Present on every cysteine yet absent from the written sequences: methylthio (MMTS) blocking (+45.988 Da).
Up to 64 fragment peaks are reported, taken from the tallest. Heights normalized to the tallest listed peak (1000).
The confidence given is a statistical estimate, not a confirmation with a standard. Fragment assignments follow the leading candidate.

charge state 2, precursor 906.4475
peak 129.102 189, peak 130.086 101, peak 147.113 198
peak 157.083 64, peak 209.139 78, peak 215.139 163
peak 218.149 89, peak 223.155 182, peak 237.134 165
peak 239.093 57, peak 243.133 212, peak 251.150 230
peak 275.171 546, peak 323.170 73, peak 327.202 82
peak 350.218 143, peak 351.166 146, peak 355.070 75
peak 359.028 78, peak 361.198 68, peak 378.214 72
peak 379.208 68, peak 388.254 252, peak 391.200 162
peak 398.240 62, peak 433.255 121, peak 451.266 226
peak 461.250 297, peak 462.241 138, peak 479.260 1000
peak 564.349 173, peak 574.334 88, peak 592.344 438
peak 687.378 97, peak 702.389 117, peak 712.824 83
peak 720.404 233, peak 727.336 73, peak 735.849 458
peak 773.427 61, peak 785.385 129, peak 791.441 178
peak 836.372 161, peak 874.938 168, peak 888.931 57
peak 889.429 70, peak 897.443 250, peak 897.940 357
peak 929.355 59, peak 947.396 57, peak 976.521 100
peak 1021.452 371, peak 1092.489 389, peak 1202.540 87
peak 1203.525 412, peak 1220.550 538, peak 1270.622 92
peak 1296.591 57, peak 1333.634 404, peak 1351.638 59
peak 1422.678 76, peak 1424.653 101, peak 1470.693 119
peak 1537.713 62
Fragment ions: 147.113 is y1+ +K, 218.149 is y2+ +A, 275.171 is y3+ +G, 388.254 is y4+ +I, 687.378 is y7+ +GNQ, 836.372 is y8+ +C, 1021.452 is y10+ +GQ, 1092.489 is y11+ +A, 1220.550 is y12+ +Q, 1333.634 is y13+ +I, 1470.693 is y14+ +H, 735.849 is y14++, 785.385 is y15++ +V, 243.133 is b2+ +EI, 479.260 is b4+ +VH, 592.344 is b5+ +I, 720.404 is b6+ +Q, 791.441 is b7+ +A, 976.521 is b9+ +GQ, 1296.591 is b12+ +CGN, 712.824 is b13++ +Q, 1537.713 is b14+ +I, 129.102 is y1-H2O+, 130.086 is y1-NH3+, 1203.525 is y12-NH3+, 727.336 is y14-NH3++, 461.250 is b4-H2O+, 574.334 is b5-H2O+, 702.389 is b6-H2O+, 773.427 is b7-H2O+, 215.139 is a2+, 451.266 is a4+, 564.349 is a5+, 897.443 is p-H2O++, 897.940 is p-NH3++, 209.139 is int VH-CO, 223.155 is int HI-CO, 237.134 is int VH, 251.150 is int HI, 350.218 is int IVH, 379.208 is int HIQ
Best hit: EIVHIQAGQCGNQIGAK
ID confidence: 0.50
Also possible: EIVHLQAGQCGNQIGAK (prob. 0.50)
Mass alone cannot separate the I and L versions.

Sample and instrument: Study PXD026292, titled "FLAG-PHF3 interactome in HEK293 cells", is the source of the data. Sampled organism(s): Homo sapiens. Sample conditions: strain: HEK293T; material: cells (anti-FLAG immunoprecipitate); time: 48 h after transfection. Digest: trypsin. For these measurements the instrument was Q Exactive and fragmentation was done by HCD.